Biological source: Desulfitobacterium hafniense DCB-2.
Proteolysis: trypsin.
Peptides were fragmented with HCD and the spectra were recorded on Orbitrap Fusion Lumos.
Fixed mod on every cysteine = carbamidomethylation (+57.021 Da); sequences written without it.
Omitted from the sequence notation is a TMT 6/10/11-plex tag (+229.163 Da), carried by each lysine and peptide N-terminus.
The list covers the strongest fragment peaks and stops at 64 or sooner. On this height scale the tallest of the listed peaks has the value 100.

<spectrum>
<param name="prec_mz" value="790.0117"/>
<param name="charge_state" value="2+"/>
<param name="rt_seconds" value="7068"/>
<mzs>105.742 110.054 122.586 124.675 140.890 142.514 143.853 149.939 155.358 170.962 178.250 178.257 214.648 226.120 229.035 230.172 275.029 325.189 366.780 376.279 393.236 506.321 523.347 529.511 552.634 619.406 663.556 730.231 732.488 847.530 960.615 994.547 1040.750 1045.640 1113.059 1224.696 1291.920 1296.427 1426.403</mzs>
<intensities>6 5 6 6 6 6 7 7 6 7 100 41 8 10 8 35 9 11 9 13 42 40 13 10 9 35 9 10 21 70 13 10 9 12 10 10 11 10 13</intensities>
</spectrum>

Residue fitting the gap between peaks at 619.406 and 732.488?
Gap: 113.082 | Match: leucine or isoleucine (L/I) | Residue mass: 113.084

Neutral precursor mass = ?
Result 1578.009 Da; calc: (m/z − 1.00728) × 2.

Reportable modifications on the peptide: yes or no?
Negative.

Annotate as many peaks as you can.
ion	m/z
y1 +K	376.279
y2 +F	523.347
y5 +PQV	847.530
y6 +I	960.615
b1 +Y	393.236
b2 +I	506.321
b3 +I	619.406
b4 +I	732.488
int(PQV)	325.189
whole tag	230.172

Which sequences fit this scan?
YIIIPQVFK
Estimated confidence: confident

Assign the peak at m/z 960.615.
m/z 960.615 is labelled y6, which refers to the last 6 residues (IPQVFK), charge 1+.

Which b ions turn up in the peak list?
b1, b2, b3 and b4.